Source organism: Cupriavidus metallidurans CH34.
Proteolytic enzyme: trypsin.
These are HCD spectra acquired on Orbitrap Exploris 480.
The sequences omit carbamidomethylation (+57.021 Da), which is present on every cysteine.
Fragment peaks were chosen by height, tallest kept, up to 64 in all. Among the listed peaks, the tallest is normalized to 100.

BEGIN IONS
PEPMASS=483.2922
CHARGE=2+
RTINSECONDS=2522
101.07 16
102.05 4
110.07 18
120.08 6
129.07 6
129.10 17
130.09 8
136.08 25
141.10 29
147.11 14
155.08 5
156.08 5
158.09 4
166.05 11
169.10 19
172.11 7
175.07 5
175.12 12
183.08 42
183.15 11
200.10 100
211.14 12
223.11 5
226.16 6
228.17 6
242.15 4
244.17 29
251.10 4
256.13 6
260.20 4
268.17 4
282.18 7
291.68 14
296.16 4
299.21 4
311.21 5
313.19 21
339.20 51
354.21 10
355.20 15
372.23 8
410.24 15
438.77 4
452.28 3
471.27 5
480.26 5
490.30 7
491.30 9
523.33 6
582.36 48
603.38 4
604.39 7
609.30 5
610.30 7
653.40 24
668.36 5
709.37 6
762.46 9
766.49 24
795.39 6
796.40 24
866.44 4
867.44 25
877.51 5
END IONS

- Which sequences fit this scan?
  AQLAPLQPK
Probability correct: 99%
Not ruled out: nothing close

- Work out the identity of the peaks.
  101.07 → immonium Q
129.10 → y1-H2O
130.09 → y1-NH3
141.10 → internal AP-CO
147.11 → y1
169.10 → internal AP
172.11 → a2
183.08 → b2-NH3
183.15 → internal PL-CO
200.10 → b2
211.14 → internal PL
226.16 → y2-H2O
242.15 → internal QL
244.17 → y2
282.18 → internal LAP
291.68 → y5 2+
296.16 → b3-NH3
313.19 → b3
339.20 → internal PLQ
354.21 → y3-H2O
355.20 → y3-NH3
372.23 → y3
410.24 → internal QLAP
582.36 → y5
653.40 → y6
766.49 → y7
877.51 → y8-NH3

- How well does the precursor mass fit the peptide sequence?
  By calculation the m/z is 483.2926, which means an error of -0.7 ppm.